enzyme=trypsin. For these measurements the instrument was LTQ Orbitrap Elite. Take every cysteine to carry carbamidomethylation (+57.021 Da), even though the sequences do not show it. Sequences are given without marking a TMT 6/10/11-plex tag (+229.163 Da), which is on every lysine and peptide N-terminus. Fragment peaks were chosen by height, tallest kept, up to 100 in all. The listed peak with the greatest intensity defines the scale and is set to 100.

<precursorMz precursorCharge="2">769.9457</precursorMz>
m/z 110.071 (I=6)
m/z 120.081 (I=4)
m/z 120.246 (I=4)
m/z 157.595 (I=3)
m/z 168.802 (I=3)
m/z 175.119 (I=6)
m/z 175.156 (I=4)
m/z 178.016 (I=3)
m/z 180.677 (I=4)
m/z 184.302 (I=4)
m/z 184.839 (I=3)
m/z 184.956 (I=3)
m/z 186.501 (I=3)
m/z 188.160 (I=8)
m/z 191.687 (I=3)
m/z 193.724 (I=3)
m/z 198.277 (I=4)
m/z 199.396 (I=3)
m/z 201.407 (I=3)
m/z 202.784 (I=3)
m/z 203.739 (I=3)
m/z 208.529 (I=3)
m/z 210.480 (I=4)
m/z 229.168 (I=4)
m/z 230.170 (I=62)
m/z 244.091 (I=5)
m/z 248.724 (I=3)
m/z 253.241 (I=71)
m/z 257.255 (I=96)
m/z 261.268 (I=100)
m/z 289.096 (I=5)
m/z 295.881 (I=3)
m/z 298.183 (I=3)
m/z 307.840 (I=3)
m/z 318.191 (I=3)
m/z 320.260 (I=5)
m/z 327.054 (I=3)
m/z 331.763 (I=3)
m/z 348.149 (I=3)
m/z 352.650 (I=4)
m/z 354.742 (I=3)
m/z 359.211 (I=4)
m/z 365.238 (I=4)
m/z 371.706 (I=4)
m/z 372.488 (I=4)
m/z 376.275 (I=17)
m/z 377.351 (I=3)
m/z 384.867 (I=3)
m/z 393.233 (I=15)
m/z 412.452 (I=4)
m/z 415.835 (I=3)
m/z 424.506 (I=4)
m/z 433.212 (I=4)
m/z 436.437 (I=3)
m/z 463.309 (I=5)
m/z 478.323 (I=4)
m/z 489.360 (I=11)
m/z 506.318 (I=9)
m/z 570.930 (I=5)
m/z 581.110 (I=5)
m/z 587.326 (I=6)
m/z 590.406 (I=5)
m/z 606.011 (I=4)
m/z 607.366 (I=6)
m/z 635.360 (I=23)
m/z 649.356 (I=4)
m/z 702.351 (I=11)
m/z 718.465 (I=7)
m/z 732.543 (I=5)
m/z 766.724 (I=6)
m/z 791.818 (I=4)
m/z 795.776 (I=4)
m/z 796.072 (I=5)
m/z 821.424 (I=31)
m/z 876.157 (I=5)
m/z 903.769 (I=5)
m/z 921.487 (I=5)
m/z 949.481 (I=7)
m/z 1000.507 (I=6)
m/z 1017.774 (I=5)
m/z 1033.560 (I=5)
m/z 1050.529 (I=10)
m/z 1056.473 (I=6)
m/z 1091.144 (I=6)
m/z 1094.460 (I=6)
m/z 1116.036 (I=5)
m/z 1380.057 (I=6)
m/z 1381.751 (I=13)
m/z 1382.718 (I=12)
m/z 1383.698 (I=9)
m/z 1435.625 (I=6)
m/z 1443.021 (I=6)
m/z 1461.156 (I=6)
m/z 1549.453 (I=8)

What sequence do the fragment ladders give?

Precursor record: m/z 769.9457 | charge 2+ | neutral mass 1537.877 Da.

The y ladder begins at 19.018 (water plus a proton) and is read from the C-terminus:
y1 376.275: +357.257 = K(+229.16)
y2 489.360: +113.085 = L/I
y3 590.406: +101.046 = T
y4 718.465: +128.059 = Q
From: last y ion; to: whole peptide (MH+); difference: 820.42 = an unresolved gap

b ions read from the N-terminal end; the starting point is a proton (1.007):
b1 393.233: +392.226 = Y with the terminal +229.16
b2 506.318: +113.085 = L/I
b3 635.360: +129.042 = E
b ion 821.424: +186.064 = possibly W, or A + D, or E + G
b ion 949.481: +128.057 = Q
b ion 1050.529: +101.048 = T
(MH+ - H2O) less the final b ion: 470.34 = possibly K(+229.16) + L/I

What the steps support is YLE[186.064]QTLK; they leave the rest open. Read L as L or I.

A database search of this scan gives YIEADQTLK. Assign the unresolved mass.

The gap of 186.064 is AD, calculated 186.064.
Total: 1537.876 Da calculated, 1537.877 Da from the precursor.

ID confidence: 0.99
Marked peaks:
tag ion: 230.170
a1: 365.238
y1: 376.275
b1: 393.233
a2: 478.323
y2: 489.360
b2: 506.318
y3: 590.406
a3: 607.366
b3: 635.360
y4: 718.465
b5: 821.424
a6: 921.487
b6: 949.481
b7: 1050.529